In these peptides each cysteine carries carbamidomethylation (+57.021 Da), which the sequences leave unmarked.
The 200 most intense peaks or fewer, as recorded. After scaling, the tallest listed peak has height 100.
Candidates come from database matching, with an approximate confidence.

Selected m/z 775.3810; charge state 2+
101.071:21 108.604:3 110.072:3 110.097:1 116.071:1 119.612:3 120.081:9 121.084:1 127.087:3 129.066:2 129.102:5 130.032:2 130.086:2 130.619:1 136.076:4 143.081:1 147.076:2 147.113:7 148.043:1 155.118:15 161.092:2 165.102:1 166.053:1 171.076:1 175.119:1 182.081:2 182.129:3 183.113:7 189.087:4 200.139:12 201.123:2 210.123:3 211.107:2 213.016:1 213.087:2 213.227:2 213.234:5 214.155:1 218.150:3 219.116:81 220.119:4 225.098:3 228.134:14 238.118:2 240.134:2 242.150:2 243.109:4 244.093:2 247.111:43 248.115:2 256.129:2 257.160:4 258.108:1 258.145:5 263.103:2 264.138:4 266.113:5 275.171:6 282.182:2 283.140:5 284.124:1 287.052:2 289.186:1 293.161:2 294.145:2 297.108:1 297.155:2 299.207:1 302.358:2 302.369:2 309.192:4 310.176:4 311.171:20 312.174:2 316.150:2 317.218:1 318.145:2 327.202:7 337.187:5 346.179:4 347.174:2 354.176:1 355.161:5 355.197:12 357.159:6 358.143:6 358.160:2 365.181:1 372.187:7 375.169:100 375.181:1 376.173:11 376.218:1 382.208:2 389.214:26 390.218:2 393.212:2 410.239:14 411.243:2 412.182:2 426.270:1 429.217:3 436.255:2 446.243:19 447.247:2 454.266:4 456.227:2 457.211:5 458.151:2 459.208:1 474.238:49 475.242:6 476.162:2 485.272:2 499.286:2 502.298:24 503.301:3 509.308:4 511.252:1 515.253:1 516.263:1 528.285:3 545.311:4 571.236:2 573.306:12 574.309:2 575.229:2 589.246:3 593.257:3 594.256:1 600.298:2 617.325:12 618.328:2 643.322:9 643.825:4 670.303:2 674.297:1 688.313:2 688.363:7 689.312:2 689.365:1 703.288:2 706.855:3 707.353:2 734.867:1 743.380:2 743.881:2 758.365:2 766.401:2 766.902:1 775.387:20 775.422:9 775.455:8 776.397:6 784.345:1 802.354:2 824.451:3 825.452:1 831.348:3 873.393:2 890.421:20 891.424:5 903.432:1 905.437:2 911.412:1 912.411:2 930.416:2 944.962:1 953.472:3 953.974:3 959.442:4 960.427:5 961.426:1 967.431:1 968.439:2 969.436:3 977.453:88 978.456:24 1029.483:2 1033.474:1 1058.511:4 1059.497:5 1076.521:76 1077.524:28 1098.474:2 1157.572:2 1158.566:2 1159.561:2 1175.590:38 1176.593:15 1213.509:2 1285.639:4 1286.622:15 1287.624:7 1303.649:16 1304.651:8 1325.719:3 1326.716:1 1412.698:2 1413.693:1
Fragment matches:
* 375.169 = b3+
* 977.453 = y9+
* 219.116 = a2+
* 1076.521 = y10+
* 474.238 = b4+
* 247.111 = b2+
* 1175.590 = y11+
* 1077.524 = y10+ isotope
* 389.214 = y3+
* 502.298 = y4+
* 978.456 = y9+ isotope
* 101.071 = imm(Q)
* 890.421 = y8+
* 311.171 = b3-CH4SO+
* 446.243 = a4+
* 1303.649 = y12+
* 1176.593 = y11+ isotope
* 1286.622 = y12-NH3+
* 410.239 = b4-CH4SO+
* 228.134 = internal-VQ
* 200.139 = internal-VQ-CO
* 573.306 = b5+
* 617.325 = y5+
* 376.173 = b3+ isotope
* 1304.651 = y12+ isotope
* 688.363 = y6+
* 327.202 = internal-VQV
* 1287.624 = y12-NH3+ isotope
* 147.113 = y1+
* 183.113 = b2-CH4SO+
* 372.187 = y3-NH3+
* 275.171 = y2+
* 475.242 = b4+ isotope
* 358.143 = b3-NH3+
* 357.159 = b3-H2O+
* 1059.497 = y10-NH3+
* 891.424 = y8+ isotope
* 129.102 = y1-H2O+
* 457.211 = b4-NH3+
* 258.145 = y2-NH3+
* 960.427 = y9-NH3+
* 1285.639 = y12-H2O+
* 545.311 = a5+
* 1058.511 = y10-H2O+
* 509.308 = b5-CH4SO+
* 243.109 = internal-NQ
* 257.160 = y2-H2O+
* 959.442 = y9-H2O+
* 220.119 = a2+ isotope
* 503.301 = y4+ isotope
* 130.086 = y1-NH3+
* 447.247 = a4+ isotope
* 1158.566 = y11-NH3+
* 743.380 = prec-CH4SO++
* 358.160 = b3-H2O+ isotope
* 248.115 = b2+ isotope
* 618.328 = y5+ isotope
* 485.272 = y4-NH3+
* 411.243 = b4-CH4SO+ isotope
* 1159.561 = y11-NH3+ isotope
* 456.227 = b4-H2O+
* 758.365 = y7-NH3+
* 390.218 = y3+ isotope
* 347.174 = a3+
* 743.881 = prec-CH4SO++ isotope
* 1157.572 = y11-H2O+
* 312.174 = b3-CH4SO+ isotope
* 873.393 = y8-NH3+
* 600.298 = y5-NH3+
* 574.309 = b5+ isotope
* 426.270 = internal-VQVV
* 689.365 = y6+ isotope
* 961.426 = y9-NH3+ isotope
ID: M[Oxidation]VQVVSDSADLNQK
Estimated confidence: almost certain
Mods: oxidation on M1 | Calculated monoisotopic mass: 1548.7454 Da | Precursor error: +1.3 ppm | Share of listed intensity explained: 74% | Bond coverage: 11 of 13 | From protein: Lipopolysaccharide transport periplasmic protein LptA (lptA, A0AAN5KP85) | Protein positions: 31-44 | Protein's organism: Legionella pneumophila | Measured neutral mass: 1548.747 Da | Residues whose order the peaks leave open: M1-V2, D7-S8

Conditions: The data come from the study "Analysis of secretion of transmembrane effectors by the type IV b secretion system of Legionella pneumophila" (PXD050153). The sample comes from Legionella pneumophila. Digestion was done with trypsin. Run on Q Exactive, fragmented with HCD.